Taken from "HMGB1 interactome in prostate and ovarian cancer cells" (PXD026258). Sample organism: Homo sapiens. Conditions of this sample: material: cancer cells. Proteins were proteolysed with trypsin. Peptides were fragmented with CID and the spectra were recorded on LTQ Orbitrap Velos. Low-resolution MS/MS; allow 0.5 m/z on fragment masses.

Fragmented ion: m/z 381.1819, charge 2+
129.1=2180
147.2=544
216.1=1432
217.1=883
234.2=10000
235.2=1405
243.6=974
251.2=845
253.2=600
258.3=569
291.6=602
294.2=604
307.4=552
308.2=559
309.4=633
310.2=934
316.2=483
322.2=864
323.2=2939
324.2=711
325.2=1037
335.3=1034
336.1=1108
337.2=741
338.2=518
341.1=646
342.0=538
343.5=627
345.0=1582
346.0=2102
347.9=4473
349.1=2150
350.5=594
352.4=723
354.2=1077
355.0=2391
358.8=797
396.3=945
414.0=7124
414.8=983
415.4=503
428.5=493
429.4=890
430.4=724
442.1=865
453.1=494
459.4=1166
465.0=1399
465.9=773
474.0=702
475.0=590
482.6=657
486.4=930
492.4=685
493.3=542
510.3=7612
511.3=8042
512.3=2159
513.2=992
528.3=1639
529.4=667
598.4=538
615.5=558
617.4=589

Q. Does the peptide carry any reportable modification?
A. No, there is none to report.

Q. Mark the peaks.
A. 147.2 [y1]; 216.1 [y2-H2O]; 234.2 [y2]; 347.9 [y4]; 414.0 [b3]; 453.1 [b4-H2O]; 510.3 [b5-H2O]; 528.3 [b5]; 529.4 [b5 13C]

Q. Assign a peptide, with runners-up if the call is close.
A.
  QERGGSQ - good